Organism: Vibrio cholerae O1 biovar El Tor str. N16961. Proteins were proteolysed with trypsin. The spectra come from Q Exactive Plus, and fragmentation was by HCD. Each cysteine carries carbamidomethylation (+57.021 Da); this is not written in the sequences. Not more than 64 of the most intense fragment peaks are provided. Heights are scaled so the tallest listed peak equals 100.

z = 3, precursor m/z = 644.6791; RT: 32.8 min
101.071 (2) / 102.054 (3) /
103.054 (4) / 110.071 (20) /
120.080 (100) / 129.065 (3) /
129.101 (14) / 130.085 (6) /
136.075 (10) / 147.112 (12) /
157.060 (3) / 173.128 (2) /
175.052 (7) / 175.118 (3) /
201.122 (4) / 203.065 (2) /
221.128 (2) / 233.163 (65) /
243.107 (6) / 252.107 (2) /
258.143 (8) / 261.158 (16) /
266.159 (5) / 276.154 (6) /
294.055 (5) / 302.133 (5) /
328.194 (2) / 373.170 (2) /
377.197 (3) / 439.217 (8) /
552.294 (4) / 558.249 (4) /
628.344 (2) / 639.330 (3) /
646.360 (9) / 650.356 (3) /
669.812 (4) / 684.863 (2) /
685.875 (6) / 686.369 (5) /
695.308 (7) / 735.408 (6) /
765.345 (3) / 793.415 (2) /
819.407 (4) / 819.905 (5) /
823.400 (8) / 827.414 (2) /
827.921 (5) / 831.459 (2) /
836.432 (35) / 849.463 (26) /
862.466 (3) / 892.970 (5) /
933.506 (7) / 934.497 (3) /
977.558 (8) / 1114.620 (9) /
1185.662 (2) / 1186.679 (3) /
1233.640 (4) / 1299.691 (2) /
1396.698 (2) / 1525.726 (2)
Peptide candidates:
#1 FLSDVANAHKPLSLYEK - 0.99
Formula: C89H138N22O26
Error: +0.1 ppm
Share of listed intensity explained: 77%
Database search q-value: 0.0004
Protein's organism: Vibrio cholerae
Order not fixed by the main ion series: S3-D4, P11-L12
Identified fragments: 147.11 = y1 | 276.15 = y2 | 439.22 = y3 | 552.29 = y4 | 639.33 = y5 | 849.46 = y7 | 977.56 = y8 | 1114.62 = y9 | 1185.66 = y10 | 1299.69 = y11 | 650.36 = y11^2 | 685.88 = y12^2 | 735.41 = y13^2 | 836.43 = y15^2 | 892.97 = y16^2 | 261.16 = b2 | 129.10 = y1-H2O | 130.09 = y1-NH3 | 258.14 = y2-H2O | 831.46 = y7-H2O | 827.41 = y15-H2O^2 | 827.92 = y15-NH3^2 | 233.16 = a2 | 173.13 = internal LS-CO | 201.12 = internal LS | 203.07 = internal SD | 266.16 = internal HK | 302.13 = internal SDV | 373.17 = internal SDVA | 102.05 = immonium E | 110.07 = immonium H | 120.08 = immonium F | 136.08 = immonium Y